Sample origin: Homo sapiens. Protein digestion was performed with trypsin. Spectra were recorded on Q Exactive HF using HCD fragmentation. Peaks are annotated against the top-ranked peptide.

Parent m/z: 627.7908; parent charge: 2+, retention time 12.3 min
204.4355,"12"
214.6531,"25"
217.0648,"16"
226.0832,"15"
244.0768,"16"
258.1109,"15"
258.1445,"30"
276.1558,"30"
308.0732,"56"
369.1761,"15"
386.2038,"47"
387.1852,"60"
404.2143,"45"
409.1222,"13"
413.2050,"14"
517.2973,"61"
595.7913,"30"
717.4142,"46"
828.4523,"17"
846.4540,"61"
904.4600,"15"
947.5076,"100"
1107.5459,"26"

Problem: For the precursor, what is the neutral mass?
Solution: That works out to 1253.567 Da: (m/z − 1.00728) × 2.

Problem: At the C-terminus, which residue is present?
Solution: Lysine, i.e. K.

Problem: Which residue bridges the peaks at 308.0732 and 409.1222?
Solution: They sit 101.0490 apart, and that matches threonine (T) (residue mass 101.0477).

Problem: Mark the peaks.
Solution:
mz,ion
276.1558,y2
404.2143,y3
517.2973,y4
717.4142,y5
846.4540,y6
947.5076,y7
1107.5459,y8
308.0732,b2
409.1222,b3
258.1445,y2-H2O
386.2038,y3-H2O
387.1852,y3-NH3
828.4523,y6-H2O
244.0768,b2-CH4SO
595.7913,precursor-CH4SO 2+
258.1109,int(QE)

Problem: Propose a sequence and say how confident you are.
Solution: {"M(ox)C(cam)TEK(lac)IQEK": "90%"}

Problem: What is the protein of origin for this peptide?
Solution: SWI/SNF-related matrix-associated actin-dependent regulator of chromatin subfamily E member 1-related (HMG20B, Q9P0W2), residues 145 to 153.

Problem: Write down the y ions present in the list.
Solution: y2, y3, y4, y5, y6, y7 and y8.